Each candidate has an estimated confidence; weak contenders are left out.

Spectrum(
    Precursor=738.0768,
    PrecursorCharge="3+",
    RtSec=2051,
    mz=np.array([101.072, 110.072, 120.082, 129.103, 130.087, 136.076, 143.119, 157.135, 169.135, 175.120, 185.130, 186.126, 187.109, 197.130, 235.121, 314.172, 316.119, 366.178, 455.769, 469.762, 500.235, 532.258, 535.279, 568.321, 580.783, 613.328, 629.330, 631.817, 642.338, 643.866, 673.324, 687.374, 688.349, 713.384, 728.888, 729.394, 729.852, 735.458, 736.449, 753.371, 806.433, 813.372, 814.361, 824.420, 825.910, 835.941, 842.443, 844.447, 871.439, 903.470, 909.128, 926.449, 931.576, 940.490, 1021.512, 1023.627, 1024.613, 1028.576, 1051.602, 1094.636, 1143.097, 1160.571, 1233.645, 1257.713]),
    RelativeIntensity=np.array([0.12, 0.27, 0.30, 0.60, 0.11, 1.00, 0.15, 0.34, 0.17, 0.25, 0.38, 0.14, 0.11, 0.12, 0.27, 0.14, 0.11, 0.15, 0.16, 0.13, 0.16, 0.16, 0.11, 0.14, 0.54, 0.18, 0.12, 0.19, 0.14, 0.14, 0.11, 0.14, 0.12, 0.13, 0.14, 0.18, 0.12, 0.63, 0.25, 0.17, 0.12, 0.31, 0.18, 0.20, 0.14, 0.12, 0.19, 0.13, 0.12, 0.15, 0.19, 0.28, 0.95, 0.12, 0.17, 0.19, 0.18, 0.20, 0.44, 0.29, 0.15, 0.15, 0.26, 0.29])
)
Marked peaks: 101.072: imm Q, 110.072: imm H, 129.103: y1-H2O, 130.087: y1-NH3, 136.076: imm Y, 157.135: a2, 185.130: b2, 314.172: b3, 500.235: b5, 613.328: b6, 735.458: y6, 753.371: b8-H2O, 824.420: b9-H2O, 842.443: b9, 931.576: y8, 1094.636: y9, 1257.713: y10
Ranking:
1) LAEADIASAIYYPVPLHLQK (90%)
Mods: none
Elemental formula: C104H162N24O29
Calculated monoisotopic mass: 2211.1940 Da
Precursor mass error: +6.6 ppm
Matched intensity: 42%
Cleavages seen: 9 of 19
Source protein: DegT/DnrJ/EryC1/StrS aminotransferase family (DEACI_0259, A0A8S0VVJ4)
Residues: 299-318
Protein's organism: Acididesulfobacillus acetoxydans
Precursor neutral mass: 2211.209 Da
Order not shown by the fragments: L1-A2, A4-D5, A7-A9, P13-V14, P15-K20

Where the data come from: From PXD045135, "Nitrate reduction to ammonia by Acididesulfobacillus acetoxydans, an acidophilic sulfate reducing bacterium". Sample from Acididesulfobacillus acetoxydans. Recorded for this sample: strain: DSM 29876; material: cells; medium: anoxic basal medium with glycerol and yeast extract; time: mid-exponential phase; treatment: nitrate as electron acceptor (20 mM nitrate). Digestion: trypsin. The mass spectrometer used was Orbitrap Exploris 480, with HCD as the fragmentation method.